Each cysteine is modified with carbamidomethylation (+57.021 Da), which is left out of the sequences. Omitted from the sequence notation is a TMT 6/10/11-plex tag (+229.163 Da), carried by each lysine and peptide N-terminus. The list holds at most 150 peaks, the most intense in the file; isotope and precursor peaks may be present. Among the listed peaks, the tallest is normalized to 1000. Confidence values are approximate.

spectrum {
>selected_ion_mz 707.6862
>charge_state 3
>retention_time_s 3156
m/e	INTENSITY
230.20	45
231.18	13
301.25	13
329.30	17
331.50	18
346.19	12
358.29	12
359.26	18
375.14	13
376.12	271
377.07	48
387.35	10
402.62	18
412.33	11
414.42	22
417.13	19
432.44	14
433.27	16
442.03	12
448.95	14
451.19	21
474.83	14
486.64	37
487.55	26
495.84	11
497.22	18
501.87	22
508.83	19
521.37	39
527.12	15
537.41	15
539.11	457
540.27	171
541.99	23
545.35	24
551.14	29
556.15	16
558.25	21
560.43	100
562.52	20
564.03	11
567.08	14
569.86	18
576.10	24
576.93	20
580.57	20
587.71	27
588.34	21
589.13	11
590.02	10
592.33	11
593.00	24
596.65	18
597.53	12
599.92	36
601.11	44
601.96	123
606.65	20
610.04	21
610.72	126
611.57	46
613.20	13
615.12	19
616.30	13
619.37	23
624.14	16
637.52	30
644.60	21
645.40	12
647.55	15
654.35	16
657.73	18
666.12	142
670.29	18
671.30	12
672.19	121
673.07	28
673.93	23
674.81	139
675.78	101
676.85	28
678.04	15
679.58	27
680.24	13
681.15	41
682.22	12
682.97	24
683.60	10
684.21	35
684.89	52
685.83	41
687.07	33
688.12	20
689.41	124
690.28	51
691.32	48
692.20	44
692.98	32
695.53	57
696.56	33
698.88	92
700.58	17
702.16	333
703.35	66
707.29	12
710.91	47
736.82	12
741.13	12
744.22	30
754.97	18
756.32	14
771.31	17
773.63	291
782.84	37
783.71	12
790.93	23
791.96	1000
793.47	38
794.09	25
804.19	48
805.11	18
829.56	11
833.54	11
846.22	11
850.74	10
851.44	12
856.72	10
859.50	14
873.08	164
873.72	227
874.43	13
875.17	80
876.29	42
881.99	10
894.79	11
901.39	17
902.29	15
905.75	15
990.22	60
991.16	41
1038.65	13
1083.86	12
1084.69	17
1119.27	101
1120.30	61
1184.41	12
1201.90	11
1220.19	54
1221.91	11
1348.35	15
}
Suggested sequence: QETTDADETQAYYK (secure, 99%)
Modified residues: only the fixed ones | Molecular formula: C86[13C]8H143N19[15N]2O34 | Calculated mass: 2120.0315 Da | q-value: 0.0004 | Neutral mass: 2120.037 Da
Fragment annotation: 376.12 [y1+], 377.07 [y1+ isotope], 539.11 [y2+], 540.27 [y2+ isotope], 560.43 [b8++], 601.96 [b9-H2O++ or b9-NH3++], 610.72 [b9++], 666.12 [b10-H2O++ or b10-NH3++], 672.19 [b4-NH3+], 673.07 [b4-NH3+ isotope], 674.81 [b10++], 684.21 [y3-H2O+], 689.41 [b4+], 690.28 [b4+ isotope], 702.16 [y3+], 703.35 [y3+ isotope], 791.96 [b12++], 804.19 [b5+], 805.11 [b5+ isotope], 873.08 [b13++], 875.17 [b6+], 876.29 [b6+ isotope], 990.22 [b7+], 991.16 [b7+ isotope], 1119.27 [b8+], 1120.30 [b8+ isotope]

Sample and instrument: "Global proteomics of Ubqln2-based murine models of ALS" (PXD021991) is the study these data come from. Species listed for the study: Homo sapiens and Mus musculus. The sample: material: hippocampus; tmt channels: Ubqln2 knockout and wild type littermates mixed; method: TMT10-plex SPS-MS3, Orbitrap Fusion; fraction: 5. The sample was digested using trypsin. For these spectra the fragmentation method was CID. The fragment scans are low resolution (about ±0.5 m/z).